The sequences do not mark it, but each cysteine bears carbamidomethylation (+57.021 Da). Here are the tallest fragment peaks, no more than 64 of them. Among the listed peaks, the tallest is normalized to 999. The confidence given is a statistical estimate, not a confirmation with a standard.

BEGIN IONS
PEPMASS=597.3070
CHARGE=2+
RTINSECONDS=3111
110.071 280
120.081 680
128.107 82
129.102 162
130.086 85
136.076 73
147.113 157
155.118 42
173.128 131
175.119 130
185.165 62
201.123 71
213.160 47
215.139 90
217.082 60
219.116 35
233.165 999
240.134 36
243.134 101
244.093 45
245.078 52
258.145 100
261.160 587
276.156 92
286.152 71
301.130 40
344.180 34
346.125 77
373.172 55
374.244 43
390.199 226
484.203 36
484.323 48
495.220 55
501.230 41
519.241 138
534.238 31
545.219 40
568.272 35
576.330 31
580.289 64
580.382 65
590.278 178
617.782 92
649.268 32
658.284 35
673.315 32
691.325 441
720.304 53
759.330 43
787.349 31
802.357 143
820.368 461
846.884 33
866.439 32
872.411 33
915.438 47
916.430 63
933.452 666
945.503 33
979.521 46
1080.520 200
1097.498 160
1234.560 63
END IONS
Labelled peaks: y1 +K 147.11, y2 +E 276.16, y3 +N 390.20, y4 +E 519.24, y5 +A 590.28, y6 +T 691.33, y7 +E 820.37, y8 +L 933.45, y9 +F 1080.52, b2 +IF 261.16, b3 +L 374.24, y1-H2O 129.10, y1-NH3 130.09, y2-H2O 258.15, y3-NH3 373.17, y4-H2O 501.23, y6-H2O 673.32, y7-H2O 802.36, y8-H2O 915.44, y8-NH3 916.43, a2 233.17, LE-CO internal 215.14, LE internal 243.13, EN internal 244.09, LET internal 344.18, imm. F 120.08
Proposed peptide: IFLETAENEK (99%)
Chemical formula: C53H84N12O19
Calculated mass: 1192.5976 Da
Mass error: +1.6 ppm
Share of listed intensity explained: 71%
Bonds covered: 9 of 9
Source protein: Rubrerythrin family protein (GQ588_04790, A0A857DHP0)
Residues: 45-54
Observed mass: 1192.599 Da
Order not shown by the fragments: none

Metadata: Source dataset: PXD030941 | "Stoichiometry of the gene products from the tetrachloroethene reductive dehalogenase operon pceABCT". organism=Dehalobacter restrictus. The proteins were cleaved with trypsin. Fragmentation: HCD; instrument: Orbitrap Exploris 480.